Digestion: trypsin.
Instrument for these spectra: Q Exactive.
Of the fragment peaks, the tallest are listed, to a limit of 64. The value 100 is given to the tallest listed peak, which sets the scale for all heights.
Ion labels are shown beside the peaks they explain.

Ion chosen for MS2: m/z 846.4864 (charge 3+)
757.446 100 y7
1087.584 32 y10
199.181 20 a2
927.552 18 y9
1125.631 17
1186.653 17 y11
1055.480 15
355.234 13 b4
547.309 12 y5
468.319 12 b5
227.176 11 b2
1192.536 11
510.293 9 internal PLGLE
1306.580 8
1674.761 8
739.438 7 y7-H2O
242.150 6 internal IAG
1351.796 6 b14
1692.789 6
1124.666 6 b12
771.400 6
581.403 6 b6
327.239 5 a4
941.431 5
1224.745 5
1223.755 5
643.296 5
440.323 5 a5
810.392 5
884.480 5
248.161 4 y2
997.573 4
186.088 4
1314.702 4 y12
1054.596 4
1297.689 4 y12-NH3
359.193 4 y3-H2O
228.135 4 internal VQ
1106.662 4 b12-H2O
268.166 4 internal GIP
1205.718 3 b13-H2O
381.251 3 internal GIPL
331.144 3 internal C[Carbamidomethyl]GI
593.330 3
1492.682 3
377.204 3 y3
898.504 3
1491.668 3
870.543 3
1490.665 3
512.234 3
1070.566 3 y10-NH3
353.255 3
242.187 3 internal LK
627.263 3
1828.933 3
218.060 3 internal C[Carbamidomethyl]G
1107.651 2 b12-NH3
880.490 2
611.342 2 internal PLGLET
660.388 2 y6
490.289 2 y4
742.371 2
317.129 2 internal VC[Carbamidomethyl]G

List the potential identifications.
#1 IIAGLLKPSSGSVQVC[Carbamidomethyl]GIPLGLETK | 0.99
Probable co-eluting peptide: AGGADAELFNVSDFSADKLDSYDK/3 at m/z 845.72, with b3 (186.088) | y4 (512.234) | y5 (627.263) | y13 (1490.665)